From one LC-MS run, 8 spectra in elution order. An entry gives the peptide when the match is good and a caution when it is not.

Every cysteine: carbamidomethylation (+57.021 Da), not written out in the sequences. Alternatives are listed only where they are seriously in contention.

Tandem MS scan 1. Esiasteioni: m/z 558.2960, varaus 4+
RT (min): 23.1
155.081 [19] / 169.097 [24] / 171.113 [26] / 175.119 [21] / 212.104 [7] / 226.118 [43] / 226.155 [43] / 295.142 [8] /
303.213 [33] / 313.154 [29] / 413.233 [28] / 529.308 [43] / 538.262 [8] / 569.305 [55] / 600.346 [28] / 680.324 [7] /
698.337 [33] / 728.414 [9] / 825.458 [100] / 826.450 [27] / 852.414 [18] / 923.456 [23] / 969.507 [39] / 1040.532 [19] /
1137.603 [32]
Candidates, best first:
1) AVPKPSGSSGPGAPAGSPQAPEKR 0.90
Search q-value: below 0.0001
Peak labels: 155.081 [GP internal]; 169.097 [AP internal]; 171.113 [b2]; 175.119 [y1]; 212.104 [GPG internal]; 226.118 [PQ internal]; 226.155 [PK internal]; 303.213 [y2]; 413.233 [y7(2+)]; 529.308 [y4]; 538.262 [PAGSPQ internal]; 569.305 [y11(2+)]; 600.346 [y5]; 728.414 [y6]; 825.458 [y7]; 969.507 [y9]; 1137.603 [y11]

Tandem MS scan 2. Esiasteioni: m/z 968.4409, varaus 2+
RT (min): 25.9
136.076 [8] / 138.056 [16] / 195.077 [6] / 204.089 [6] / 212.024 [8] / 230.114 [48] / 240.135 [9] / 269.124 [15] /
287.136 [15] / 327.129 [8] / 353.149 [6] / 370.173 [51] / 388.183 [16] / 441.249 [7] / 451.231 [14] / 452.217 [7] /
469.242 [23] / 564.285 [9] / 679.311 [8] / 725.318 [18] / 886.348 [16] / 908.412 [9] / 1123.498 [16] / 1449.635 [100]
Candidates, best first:
1) TQGTVPGGDSQTQDTCGVK 0.90
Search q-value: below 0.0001
Peak labels: 230.114 [b2]; 269.124 [b3-H2O]; 287.136 [b3]; 327.129 [PGGD internal]; 370.173 [b4-H2O]; 388.183 [b4]; 469.242 [b5-H2O]; 564.285 [y5]; 679.311 [y6]; 725.318 [y14(2+)]; 908.412 [y8]; 1123.498 [y10]; 1449.635 [y14]

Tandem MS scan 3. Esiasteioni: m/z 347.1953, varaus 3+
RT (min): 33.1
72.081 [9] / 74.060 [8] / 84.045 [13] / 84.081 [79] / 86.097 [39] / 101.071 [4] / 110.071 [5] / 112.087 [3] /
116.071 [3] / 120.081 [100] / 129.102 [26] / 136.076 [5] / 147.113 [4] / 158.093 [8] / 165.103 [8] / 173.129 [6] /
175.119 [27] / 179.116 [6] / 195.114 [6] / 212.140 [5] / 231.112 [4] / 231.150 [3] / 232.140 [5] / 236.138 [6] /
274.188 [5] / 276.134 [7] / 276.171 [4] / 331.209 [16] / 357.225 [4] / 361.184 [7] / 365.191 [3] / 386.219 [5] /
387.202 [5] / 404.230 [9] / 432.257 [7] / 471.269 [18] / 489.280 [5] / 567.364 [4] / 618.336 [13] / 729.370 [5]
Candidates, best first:
1) KFQFGTGVR 0.99
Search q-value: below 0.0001
Peak labels: 72.081 [imm(V)]; 74.060 [imm(T)]; 84.045 [imm(Q-NH3)]; 84.081 [imm(K-NH3)]; 101.071 [imm(Q)]; 112.087 [imm(R-NH3)]; 120.081 [imm(F)]; 158.093 [y1-NH3]; 175.119 [y1]; 236.138 [y5-H2O(2+)]; 274.188 [y2]; 276.134 [FQ internal]; 276.171 [b2]; 331.209 [y3]; 386.219 [b3-H2O]; 387.202 [b3-NH3]; 404.230 [b3]; 432.257 [y4]; 471.269 [y5-H2O]; 489.280 [y5]; 618.336 [y6-H2O]

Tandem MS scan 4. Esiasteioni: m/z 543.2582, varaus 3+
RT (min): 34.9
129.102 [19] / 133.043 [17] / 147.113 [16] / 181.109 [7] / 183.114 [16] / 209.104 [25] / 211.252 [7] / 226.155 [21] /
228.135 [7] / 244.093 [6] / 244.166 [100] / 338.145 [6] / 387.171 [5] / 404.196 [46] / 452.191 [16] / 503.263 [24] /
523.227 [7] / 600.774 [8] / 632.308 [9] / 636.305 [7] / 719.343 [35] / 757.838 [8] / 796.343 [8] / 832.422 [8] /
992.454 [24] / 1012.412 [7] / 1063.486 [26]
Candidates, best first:
1) INEAHACLSEVCPK 0.99
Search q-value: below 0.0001
Peak labels: 129.102 [y1-H2O]; 133.043 [imm(C(cam))]; 147.113 [y1]; 181.109 [AH-CO internal]; 209.104 [AH internal]; 226.155 [y2-H2O]; 228.135 [b2]; 244.093 [NE internal]; 244.166 [y2]; 338.145 [EAH internal]; 387.171 [y3-NH3]; 404.196 [y3]; 452.191 [NEAH internal]; 503.263 [y4]; 600.774 [y10(2+)]; 632.308 [y5]; 636.305 [b6]; 719.343 [y6]; 757.838 [y13(2+)]; 796.343 [b7]; 832.422 [y7]; 992.454 [y8]; 1063.486 [y9]

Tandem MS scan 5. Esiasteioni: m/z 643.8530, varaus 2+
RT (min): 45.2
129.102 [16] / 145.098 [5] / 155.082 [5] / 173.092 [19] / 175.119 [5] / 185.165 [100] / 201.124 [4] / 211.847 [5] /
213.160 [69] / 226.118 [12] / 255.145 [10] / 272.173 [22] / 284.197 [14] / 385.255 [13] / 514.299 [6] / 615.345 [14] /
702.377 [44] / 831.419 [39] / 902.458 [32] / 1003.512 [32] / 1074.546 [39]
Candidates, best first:
1) VLATAESTELPR 0.99
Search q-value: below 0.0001
Peak labels: 145.098 [AT-CO internal]; 155.082 [AT-H2O internal]; 173.092 [AT internal]; 175.119 [y1]; 185.165 [a2]; 213.160 [b2]; 255.145 [y2-NH3]; 272.173 [y2]; 284.197 [b3]; 385.255 [y3]; 514.299 [y4]; 615.345 [y5]; 702.377 [y6]; 831.419 [y7]; 902.458 [b9]; 1003.512 [y9]; 1074.546 [y10]

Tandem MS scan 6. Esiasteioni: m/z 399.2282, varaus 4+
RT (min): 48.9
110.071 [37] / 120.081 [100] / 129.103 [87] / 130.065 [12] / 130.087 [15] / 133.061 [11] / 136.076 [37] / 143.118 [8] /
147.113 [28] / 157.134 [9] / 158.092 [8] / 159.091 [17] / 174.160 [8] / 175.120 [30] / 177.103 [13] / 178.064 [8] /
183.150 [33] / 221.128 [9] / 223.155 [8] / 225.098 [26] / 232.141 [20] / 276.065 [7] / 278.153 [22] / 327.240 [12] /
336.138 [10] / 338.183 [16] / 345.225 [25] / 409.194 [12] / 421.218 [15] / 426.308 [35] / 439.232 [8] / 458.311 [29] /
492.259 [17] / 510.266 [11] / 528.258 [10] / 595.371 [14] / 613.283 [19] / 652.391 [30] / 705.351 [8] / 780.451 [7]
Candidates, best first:
1) KVVVIDCQGHLLGR 0.99
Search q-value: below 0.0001
Peak labels: 110.071 [imm(H)]; 158.092 [y1-NH3]; 175.120 [y1]; 232.141 [y2]; 327.240 [b3]; 345.225 [y3]; 426.308 [b4]; 458.311 [y4]; 528.258 [y9(2+)]; 595.371 [y5]; 652.391 [y6]; 780.451 [y7]

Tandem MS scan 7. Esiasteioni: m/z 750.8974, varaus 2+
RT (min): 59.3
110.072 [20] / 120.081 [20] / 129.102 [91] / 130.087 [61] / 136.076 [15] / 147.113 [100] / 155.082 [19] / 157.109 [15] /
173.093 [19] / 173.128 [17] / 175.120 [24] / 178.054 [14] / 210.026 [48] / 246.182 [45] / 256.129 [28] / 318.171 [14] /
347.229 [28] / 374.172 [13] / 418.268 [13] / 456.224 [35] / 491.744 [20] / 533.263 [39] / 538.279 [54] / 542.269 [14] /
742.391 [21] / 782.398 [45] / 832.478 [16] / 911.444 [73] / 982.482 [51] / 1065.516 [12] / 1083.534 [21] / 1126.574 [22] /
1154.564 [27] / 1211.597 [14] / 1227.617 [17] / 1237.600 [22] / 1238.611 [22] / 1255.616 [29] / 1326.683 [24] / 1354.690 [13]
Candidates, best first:
1) RFYAPFEATATVK 0.99
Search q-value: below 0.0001
Peak labels: 120.081 [imm(F)]; 129.102 [y1-H2O]; 130.087 [y1-NH3]; 136.076 [imm(Y)]; 147.113 [y1]; 155.082 [AT-H2O internal]; 173.093 [AT internal]; 246.182 [y2]; 347.229 [y3]; 374.172 [PFE internal]; 418.268 [y4]; 456.224 [b7(2+)]; 491.744 [b8(2+)]; 533.263 [b9-H2O(2+)]; 538.279 [b4]; 542.269 [b9(2+)]; 742.391 [p-NH3(2+)]; 782.398 [b6]; 911.444 [b7]; 982.482 [b8]; 1065.516 [b9-H2O]; 1083.534 [b9]; 1126.574 [a10]; 1154.564 [b10]; 1227.617 [a11]; 1237.600 [b11-H2O]; 1238.611 [b11-H2O M+1]; 1255.616 [b11]; 1326.683 [y12-H2O]; 1354.690 [b12]

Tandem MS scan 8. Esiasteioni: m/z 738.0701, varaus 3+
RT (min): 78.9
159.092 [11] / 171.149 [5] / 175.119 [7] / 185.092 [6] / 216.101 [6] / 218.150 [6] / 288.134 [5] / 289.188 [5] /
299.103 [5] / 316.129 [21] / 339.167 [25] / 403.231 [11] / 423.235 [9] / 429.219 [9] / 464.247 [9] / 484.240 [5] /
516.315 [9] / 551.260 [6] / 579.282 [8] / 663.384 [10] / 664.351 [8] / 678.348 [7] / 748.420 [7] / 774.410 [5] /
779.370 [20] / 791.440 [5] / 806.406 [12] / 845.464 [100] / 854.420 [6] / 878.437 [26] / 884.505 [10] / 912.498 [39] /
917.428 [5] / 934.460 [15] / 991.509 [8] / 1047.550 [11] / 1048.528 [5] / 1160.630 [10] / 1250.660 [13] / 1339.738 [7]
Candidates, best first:
1) VVIREPSMPSATVPGLQFQR 0.60
Peak labels: 171.149 [a2]; 175.119 [y1]; 423.235 [y7(2+)]; 845.464 [y7]; 884.505 [a8]; 912.498 [b8]; 1250.660 [b12-H2O]
Probably mixed in: LGEHNIDVLEGNEQFINAAK (3+), giving 218.150 [y2]; 289.188 [y3]; 403.231 [y4]; 516.315 [y5]; 551.260 [b5]; 663.384 [y6]; 779.370 [b7]; 791.440 [y7]; 878.437 [b8]

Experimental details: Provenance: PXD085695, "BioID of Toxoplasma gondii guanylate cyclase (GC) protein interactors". The sample derives from Toxoplasma gondii RH. Tachyzoites grown in HFF with 160 µM biotin for 18 h, lysed in RIPA; streptavidin magnetic bead capture, stringent washes, on-bead trypsin digestion; nanoLC-MS/MS on CSH C18 (2 h gradient), Q Exactive HF. Conditions of this sample: strain: RH; material: tachyzoites (purified from human foreskin fibroblasts); treatment: biotin 160 µM; time: 18 h; medium: D10 medium on human foreskin fibroblasts; extract: streptavidin pull-down of biotinylated proteins, on-bead trypsin digest. enzyme=trypsin.